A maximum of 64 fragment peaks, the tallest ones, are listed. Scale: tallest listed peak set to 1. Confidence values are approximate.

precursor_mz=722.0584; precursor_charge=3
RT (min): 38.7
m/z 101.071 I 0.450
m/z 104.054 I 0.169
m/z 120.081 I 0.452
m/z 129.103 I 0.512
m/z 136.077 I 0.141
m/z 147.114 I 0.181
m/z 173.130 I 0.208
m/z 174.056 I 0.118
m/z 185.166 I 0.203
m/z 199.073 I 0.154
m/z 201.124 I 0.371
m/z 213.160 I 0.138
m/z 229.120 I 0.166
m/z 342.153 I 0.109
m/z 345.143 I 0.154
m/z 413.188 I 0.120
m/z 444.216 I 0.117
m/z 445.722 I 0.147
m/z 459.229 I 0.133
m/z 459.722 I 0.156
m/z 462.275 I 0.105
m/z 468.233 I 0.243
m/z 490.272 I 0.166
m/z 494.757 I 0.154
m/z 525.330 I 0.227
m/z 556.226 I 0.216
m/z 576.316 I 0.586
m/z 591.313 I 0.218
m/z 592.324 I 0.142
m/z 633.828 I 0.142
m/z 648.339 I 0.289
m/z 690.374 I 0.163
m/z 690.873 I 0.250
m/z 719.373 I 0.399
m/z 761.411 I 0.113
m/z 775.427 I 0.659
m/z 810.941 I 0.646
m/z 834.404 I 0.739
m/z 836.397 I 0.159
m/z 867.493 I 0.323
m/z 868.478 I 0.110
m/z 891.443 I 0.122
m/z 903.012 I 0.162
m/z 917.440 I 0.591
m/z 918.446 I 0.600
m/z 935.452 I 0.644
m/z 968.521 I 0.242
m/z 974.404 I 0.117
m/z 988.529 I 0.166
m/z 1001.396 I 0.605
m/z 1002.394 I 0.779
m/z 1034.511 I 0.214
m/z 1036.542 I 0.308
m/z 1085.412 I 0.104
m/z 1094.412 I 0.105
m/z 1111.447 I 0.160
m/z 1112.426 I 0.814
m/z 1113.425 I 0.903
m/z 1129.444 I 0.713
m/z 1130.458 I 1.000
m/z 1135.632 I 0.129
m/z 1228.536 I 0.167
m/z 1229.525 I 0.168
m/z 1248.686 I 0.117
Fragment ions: 525.330 (y4); 576.316 (y10++); 633.828 (y11++ +D); 690.374 (y12++ +L); 775.427 (y14++ +GL); 810.941 (y15++ +A); 867.493 (y16++ +L); 903.012 (y17++ +A); 968.521 (y18++ +M); 229.120 (b2 +EV); 342.153 (b3-H2O); 413.188 (b4-H2O); 201.124 (a2); 104.054 (imm(M)); 690.873 (y12++ M+1)
Interpretation: EVMALAGLLDAPETVEPRPR - very likely, 90%
PTMs: none
Monoisotopic mass: 2163.1358 Da
From protein: Tetratricopeptide repeat protein (C3Y92_10360, A0A4P6HLN1)
Position in protein: 265-284
Observed mass: 2163.153 Da
Stretches of unproven order: E1-V2, G7-L8, A11-E16, P17-R20

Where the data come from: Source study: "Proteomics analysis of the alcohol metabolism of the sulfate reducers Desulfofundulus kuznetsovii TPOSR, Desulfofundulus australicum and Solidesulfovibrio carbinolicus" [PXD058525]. Sample conditions: material: cells; genotype: wild type; treatment: electron donor: methanol; dose: 20 mM; medium: sulfate basal medium with cobalt and vitamin B12; time: mid-exponential phase. Cleavage enzyme: trypsin. Fragmentation by HCD; spectra measured on Orbitrap Exploris 480.